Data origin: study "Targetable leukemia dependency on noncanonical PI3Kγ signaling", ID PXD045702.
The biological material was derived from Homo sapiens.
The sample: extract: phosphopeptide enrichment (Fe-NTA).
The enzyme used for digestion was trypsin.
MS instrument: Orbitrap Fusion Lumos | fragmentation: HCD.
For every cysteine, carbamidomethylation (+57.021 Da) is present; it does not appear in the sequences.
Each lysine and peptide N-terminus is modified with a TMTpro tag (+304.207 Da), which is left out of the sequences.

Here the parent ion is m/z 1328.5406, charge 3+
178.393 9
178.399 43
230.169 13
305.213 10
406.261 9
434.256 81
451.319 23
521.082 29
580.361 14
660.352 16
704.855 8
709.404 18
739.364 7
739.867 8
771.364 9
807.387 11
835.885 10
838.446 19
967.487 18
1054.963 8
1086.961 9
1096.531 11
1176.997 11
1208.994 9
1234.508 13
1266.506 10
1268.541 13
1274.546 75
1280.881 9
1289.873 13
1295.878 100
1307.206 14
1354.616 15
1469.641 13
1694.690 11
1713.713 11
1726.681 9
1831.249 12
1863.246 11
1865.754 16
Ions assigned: 451.32: y1 +K, 580.36: y2 +E, 709.40: y3 +E, 838.45: y4 +E, 967.49: y5 +E, 1096.53: y6 +E, 1354.62: y8 +EE, 1469.64: y9 +D, 1713.71: y11 +ED, 434.26: b1 +E, 660.35: b3 +PE, 807.39: b4 +M[+15.9949], 1726.68: y26-H3PO4²⁺, 771.36: b11-H3PO4²⁺, 835.89: b12-H3PO4²⁺, 1086.96: b16-H3PO4²⁺, 1208.99: b18-H3PO4²⁺, 1266.51: b19-H3PO4²⁺, 406.26: a1, 1295.88: precursor-H3PO4³⁺, 1307.21: precursor-CH4SO³⁺, 305.21: intact tag
Call: EPEM[+15.9949]PGPREES[+79.9663]EEEEDEDDEEEEEEEK, firm, 99%
Modifications: oxidation on M4 and phosphorylation on S11
Formula: C145[13C]14H242N33[15N]4O77PS
Theoretical neutral mass: 3982.5968 Da
Error: +0.8 ppm
Backbone bonds with an ion: 12 of 26
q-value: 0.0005
Species: Homo sapiens
Precursor neutral mass: 3982.600 Da